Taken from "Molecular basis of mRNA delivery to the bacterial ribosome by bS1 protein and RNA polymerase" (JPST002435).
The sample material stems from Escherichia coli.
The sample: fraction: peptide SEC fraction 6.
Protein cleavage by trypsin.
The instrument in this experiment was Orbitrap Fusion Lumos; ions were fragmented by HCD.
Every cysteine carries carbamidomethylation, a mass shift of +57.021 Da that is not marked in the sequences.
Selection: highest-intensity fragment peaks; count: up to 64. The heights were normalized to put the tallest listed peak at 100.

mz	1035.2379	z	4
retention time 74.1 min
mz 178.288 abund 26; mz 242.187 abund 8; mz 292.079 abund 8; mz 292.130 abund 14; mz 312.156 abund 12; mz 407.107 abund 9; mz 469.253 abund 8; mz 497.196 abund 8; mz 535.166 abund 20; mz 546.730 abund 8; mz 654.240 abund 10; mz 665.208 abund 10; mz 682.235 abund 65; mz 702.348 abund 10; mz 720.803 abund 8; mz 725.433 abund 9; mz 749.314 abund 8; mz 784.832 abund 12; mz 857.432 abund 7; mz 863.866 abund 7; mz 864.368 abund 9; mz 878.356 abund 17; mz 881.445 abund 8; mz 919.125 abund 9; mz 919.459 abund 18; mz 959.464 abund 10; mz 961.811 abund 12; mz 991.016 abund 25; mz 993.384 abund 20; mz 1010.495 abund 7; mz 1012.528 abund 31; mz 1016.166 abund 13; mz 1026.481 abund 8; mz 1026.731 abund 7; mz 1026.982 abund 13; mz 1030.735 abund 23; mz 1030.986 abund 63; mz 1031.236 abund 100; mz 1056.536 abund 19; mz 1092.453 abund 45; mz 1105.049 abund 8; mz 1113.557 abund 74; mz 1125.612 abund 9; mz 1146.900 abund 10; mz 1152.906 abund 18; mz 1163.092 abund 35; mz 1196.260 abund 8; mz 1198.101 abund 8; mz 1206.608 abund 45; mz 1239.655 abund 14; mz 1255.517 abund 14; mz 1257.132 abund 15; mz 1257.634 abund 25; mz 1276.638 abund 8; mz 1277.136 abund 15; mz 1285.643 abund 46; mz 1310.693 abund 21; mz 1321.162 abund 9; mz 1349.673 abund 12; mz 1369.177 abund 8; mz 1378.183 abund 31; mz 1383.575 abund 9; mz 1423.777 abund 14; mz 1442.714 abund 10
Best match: CMDQFPVDVYQGGAGTSVNMNTNEVLANIGLELMGHQK
Estimated probability: 0.99
Other possibilities: none found
Calculated mass: 4136.9064 Da; Precursor error: +3.9 ppm; Share of listed intensity explained: 85%; Protein match: Aspartate ammonia-lyase (aspA, Q8XDS0); Residues: 89-126
Interpreted peaks: b2 (292.08), internal-YQ (292.13), internal-PVD (312.16), b3 (407.11), y4 (469.25), b4 (535.17), a5 (654.24), b5-NH3 (665.21), b5 (682.24), internal-PVDVYQ (702.35), y24^3+ (857.43), b7 (878.36), y27^3+ (919.13), y27^3+ isotope (919.46), y28^3+ (961.81), y18^2+ (991.02), b8 (993.38), y9 (1012.53), y29^3+ (1016.17), precursor-H2O^4+ (1030.74), precursor-NH3^4+ (1030.99), precursor-NH3^4+ isotope (1031.24), y19^2+ (1056.54), b9 (1092.45), y20-NH3^2+ (1105.05), y20^2+ (1113.56), y10 (1125.61), y33^3+ (1152.91), y21^2+ (1163.09), y22-NH3^2+ (1198.10), y22^2+ (1206.61), y11 (1239.66), b10 (1255.52), y23^2+ (1257.13), y23^2+ isotope (1257.63), y24-H2O^2+ (1276.64), y24-NH3^2+ (1277.14), y24^2+ (1285.64), y12 (1310.69), y25^2+ (1321.16), y26^2+ (1349.67), y27-H2O^2+ (1369.18), y27^2+ (1378.18), b11 (1383.58), y13 (1423.78)